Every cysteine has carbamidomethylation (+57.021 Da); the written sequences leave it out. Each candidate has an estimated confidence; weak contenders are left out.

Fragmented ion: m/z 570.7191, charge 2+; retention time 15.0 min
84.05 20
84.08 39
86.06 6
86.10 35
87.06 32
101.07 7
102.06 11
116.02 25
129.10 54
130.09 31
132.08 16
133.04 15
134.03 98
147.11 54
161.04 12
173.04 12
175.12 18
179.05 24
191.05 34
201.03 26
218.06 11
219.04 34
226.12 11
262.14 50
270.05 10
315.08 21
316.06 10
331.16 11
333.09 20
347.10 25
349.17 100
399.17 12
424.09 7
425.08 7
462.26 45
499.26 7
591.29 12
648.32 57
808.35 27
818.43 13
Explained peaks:
349.17  y3
648.32  y6
129.10  y1-H2O
147.11  y1
262.14  y2
462.26  y4
84.08  Imm-K-NH3
86.10  Imm-L/I
130.09  y1-NH3
808.35  y7
347.10  internal-CGE
315.08  b3-H2O
333.09  b3
84.05  Imm-E-H2O
133.04  a1
591.29  y5
102.06  Imm-E
331.16  y3-H2O
218.06  b2
316.06  b3-NH3
Peptide call: CGN(deam)CGEISDK
Match probability: 0.99
Molecular formula: C42H69N13O20S2; Error: +1.2 ppm; Intensity explained: 61%; From protein: CXXC motif containing zinc binding protein (CZIB, Q9NWV4)

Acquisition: The sample was taken from Homo sapiens. Proteolysis: trypsin. The method of fragmentation was HCD.